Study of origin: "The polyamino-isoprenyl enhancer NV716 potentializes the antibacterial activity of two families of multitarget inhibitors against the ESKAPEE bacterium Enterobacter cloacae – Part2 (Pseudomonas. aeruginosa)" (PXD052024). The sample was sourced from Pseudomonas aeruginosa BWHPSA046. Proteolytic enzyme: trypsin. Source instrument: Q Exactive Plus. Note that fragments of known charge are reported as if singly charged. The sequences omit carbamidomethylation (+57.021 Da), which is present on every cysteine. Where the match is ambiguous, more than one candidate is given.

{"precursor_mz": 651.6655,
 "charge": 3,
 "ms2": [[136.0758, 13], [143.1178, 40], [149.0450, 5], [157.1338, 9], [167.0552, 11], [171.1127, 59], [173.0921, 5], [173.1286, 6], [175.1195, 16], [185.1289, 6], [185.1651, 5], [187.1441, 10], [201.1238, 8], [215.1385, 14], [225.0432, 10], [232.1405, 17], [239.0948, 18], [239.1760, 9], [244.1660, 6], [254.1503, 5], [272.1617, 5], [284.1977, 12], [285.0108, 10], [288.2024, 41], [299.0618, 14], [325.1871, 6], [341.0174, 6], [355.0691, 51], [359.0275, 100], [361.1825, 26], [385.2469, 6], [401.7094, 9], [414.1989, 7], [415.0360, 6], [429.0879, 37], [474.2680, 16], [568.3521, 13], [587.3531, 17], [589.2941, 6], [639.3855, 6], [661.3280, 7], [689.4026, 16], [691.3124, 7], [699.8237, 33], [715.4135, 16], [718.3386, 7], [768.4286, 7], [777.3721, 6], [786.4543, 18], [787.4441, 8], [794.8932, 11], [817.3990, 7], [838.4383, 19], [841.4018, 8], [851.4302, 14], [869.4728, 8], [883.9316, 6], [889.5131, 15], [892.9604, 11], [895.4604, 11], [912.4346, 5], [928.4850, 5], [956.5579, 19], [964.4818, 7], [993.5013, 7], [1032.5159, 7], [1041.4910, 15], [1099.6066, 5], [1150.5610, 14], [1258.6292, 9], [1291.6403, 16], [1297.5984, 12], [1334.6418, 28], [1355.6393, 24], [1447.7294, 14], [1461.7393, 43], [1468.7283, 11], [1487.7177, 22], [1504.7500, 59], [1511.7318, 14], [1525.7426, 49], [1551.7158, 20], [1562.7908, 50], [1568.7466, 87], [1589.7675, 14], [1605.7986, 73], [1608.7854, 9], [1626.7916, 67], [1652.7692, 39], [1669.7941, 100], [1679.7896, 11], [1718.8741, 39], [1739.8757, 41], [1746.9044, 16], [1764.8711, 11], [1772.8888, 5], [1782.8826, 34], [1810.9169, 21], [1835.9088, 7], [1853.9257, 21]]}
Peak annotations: 1669.79 [y14], 1568.75 [y13], 1605.80 [y14-CH4SO], 1504.75 [y13-CH4SO], 171.11 [b2], 143.12 [a2], 1652.77 [y14-NH3], 1718.87 [y15-CH4SO], 1782.88 [y15], 699.82 [y11 2+], 1334.64 [y11-CH4SO], 361.18 [y3], 1853.93 [y16], 1551.72 [y13-NH3], 232.14 [y2], 175.12 [y1], 1447.73 [y12-CH4SO], 1150.56 [y9], 1511.73 [y12], 284.20 [b3], 1297.60 [y10], 1764.87 [y15-H2O], 691.31 [y11-NH3 2+], 1835.91 [y16-H2O], 385.25 [b4], 254.15 [int. LTG-H2O], 272.16 [int. LTG]
Match: VALTGLTM(+15.99)AEK(+43.01)FRDEGR (prob. 65%); else another sequence or form (prob. 35%)
Measured neutral mass: 1951.975 Da